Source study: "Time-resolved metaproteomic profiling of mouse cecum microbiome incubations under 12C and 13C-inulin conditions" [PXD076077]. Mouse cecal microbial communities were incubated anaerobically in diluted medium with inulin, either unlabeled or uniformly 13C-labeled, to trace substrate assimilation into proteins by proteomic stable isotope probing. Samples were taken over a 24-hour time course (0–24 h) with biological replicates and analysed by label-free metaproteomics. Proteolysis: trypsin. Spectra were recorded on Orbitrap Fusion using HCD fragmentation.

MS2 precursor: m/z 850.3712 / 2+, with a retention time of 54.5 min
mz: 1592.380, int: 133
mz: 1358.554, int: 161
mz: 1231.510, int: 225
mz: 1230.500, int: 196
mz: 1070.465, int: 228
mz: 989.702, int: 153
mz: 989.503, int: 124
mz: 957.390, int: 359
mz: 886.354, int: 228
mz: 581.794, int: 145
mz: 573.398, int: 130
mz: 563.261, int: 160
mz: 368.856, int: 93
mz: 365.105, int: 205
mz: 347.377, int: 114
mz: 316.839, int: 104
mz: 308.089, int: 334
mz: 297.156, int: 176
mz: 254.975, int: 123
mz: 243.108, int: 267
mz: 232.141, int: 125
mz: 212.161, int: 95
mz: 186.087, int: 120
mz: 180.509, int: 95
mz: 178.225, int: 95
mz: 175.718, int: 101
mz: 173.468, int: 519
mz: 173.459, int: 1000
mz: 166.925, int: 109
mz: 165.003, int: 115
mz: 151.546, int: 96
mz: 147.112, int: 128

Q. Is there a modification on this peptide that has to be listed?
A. Yes; carbamidomethylation on C6 and carbamidomethylation on C9.

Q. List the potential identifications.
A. ANGVQC[+57.0215]LAC[+57.0215]YMEAGR
Chance of being right: 99%
Alternatives: none in contention

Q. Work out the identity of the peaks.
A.
  957.390 y8
  243.108 b3
  886.354 y7
  1070.465 y9
  1231.510 y10 M+1
  1230.500 y10
  1358.554 y11
  563.261 y5
  232.141 y2
  186.087 b2

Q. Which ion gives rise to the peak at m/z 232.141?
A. The ion at m/z 232.141 is y2, corresponding to the last 2 residues (GR), charge 1+.